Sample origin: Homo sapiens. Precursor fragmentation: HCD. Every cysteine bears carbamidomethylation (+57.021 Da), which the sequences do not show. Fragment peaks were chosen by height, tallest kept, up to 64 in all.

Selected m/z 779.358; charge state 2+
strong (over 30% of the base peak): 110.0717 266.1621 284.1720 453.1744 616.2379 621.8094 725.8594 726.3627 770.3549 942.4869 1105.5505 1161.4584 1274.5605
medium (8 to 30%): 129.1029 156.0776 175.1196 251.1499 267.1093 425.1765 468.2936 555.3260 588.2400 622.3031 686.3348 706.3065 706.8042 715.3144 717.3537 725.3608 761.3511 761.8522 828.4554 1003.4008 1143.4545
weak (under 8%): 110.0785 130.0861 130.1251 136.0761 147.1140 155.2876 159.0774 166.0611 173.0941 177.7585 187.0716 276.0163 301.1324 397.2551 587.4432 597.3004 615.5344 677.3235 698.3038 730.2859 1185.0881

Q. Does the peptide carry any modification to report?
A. None.

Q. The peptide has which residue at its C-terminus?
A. K (lysine).

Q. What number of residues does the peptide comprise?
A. 13 residues in total.

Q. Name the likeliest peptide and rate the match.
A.
1) GEEHYNCISALHK: 99%

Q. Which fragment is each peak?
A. 110.0717 Imm-H; 129.1029 y1-H2O; 130.0861 y1-NH3; 136.0761 Imm-Y; 147.1140 y1; 159.0774 a2; 187.0716 b2; 251.1499 int. LH; 266.1621 y2-H2O; 267.1093 int. EH; 284.1720 y2; 301.1324 int. HY; 397.2551 y3; 425.1765 a4; 453.1744 b4; 468.2936 y4; 555.3260 y5; 588.2400 a5; 616.2379 b5; 621.8094 y10++; 677.3235 y11-H2O++; 686.3348 y11++; 706.3065 b12++; 706.8042 b12++ M+1; 730.2859 b6; 770.3549 parent-H2O++; 828.4554 y7; 942.4869 y8; 1003.4008 b8; 1105.5505 y9; 1143.4545 b10-H2O; 1161.4584 b10; 1274.5605 b11

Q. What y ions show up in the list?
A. y1, y2, y3, y4, y5, y7, y8, y9, y10 and y11.

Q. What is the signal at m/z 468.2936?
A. The ion observed at m/z 468.2936 is y4. It represents the last 4 residues (ALHK), charge 1+.

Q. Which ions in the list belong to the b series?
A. b2, b4, b5, b6, b8, b10, b11 and b12.

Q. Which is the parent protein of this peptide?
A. ATPase WRNIP1 (WRNIP1, Q96S55), residues 496 to 508.